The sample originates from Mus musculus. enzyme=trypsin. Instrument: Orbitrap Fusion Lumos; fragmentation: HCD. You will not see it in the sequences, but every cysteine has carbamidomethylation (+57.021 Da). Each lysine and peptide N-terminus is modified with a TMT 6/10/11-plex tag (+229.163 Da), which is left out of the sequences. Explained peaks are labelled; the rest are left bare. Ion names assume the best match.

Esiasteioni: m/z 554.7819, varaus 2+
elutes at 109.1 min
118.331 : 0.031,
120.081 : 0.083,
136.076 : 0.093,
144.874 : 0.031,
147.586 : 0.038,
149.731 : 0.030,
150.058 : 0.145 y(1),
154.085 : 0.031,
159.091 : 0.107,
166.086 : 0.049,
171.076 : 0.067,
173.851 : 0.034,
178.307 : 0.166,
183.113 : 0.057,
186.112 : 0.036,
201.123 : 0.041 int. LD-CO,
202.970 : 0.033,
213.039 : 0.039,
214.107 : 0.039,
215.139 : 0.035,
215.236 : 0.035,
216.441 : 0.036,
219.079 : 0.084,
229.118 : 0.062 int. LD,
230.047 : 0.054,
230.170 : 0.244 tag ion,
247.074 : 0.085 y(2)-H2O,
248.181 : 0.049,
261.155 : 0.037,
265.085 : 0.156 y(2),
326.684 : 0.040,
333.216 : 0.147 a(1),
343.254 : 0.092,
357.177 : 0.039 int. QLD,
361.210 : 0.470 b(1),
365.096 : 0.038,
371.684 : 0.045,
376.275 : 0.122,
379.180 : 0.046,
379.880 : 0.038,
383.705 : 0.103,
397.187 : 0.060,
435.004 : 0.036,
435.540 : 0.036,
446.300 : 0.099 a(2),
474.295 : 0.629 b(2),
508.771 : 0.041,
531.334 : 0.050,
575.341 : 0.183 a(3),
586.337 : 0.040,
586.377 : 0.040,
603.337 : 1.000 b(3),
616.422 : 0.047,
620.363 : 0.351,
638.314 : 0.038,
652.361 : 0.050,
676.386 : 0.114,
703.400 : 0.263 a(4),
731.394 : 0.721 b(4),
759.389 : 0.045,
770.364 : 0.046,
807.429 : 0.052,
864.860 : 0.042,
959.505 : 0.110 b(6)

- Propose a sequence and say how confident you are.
  1. MLEQLDM, 0.98

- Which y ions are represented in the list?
  y1 and y2.

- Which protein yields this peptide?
  ATP-dependent RNA helicase DDX39A (Ddx39a, Q8VDW0), residues 200 to 206; the same sequence is also encoded elsewhere (other genes: 1).